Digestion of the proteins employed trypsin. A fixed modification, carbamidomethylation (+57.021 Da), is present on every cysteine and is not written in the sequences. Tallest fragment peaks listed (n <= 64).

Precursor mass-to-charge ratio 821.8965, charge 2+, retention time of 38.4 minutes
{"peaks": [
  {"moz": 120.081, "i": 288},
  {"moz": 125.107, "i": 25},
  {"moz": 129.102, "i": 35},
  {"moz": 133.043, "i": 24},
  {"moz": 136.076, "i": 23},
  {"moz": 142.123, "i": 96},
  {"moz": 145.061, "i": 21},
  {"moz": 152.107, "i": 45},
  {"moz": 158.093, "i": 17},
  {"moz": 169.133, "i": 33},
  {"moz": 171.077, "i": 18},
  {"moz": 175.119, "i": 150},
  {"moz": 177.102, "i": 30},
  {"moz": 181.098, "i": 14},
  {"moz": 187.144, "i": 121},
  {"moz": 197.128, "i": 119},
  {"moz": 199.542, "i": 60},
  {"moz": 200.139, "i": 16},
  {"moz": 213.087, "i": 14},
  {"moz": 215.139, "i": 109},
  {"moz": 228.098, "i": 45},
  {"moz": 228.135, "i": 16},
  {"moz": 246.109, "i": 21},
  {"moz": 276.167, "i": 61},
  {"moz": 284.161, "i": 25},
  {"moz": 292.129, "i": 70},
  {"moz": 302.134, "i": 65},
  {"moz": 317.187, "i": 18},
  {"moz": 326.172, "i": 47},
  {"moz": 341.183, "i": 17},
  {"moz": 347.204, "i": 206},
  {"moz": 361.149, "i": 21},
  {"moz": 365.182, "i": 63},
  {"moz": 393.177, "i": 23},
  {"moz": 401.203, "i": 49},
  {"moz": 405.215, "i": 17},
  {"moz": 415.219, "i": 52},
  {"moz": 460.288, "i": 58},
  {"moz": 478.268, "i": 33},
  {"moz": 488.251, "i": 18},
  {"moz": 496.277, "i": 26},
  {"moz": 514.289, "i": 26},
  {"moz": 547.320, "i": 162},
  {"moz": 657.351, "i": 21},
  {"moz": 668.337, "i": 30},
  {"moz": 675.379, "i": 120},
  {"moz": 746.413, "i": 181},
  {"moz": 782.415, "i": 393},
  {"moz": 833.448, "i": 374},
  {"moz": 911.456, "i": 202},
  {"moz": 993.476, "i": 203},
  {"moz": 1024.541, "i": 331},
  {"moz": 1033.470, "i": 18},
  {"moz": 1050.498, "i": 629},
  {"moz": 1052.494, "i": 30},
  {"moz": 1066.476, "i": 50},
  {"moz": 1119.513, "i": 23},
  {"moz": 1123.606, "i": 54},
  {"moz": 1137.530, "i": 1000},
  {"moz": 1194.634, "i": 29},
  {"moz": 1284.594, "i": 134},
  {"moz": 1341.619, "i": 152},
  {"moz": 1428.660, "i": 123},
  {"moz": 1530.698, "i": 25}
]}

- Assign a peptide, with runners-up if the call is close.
  1) LTSGFSGCSAQSIATR, probability 0.99

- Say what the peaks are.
  120.081 F immonium; 133.043 C(cam) immonium; 145.061 internal SG; 158.093 y1-NH3; 175.119 y1; 187.144 a2; 197.128 b2-H2O; 215.139 b2; 228.098 internal TSG-H2O; 246.109 internal TSG; 276.167 y2; 284.161 b3-H2O; 292.129 internal SGF; 341.183 b4-H2O; 347.204 y3; 393.177 internal TSGF; 460.288 y4; 488.251 b5-H2O; 547.320 y5; 675.379 y6; 746.413 y7; 833.448 y8; 993.476 y9; 1033.470 y10-NH3; 1050.498 y10; 1119.513 y11-H2O; 1137.530 y11; 1284.594 y12; 1341.619 y13; 1428.660 y14

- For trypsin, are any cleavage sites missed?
  The peptide contains none.

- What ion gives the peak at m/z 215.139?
  Peak m/z 215.139 -> b2: the first 2 residues (LT), charge 1+.

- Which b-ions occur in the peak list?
  b2.

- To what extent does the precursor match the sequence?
  A theoretical m/z of 821.8963 puts the error at +0.2 ppm.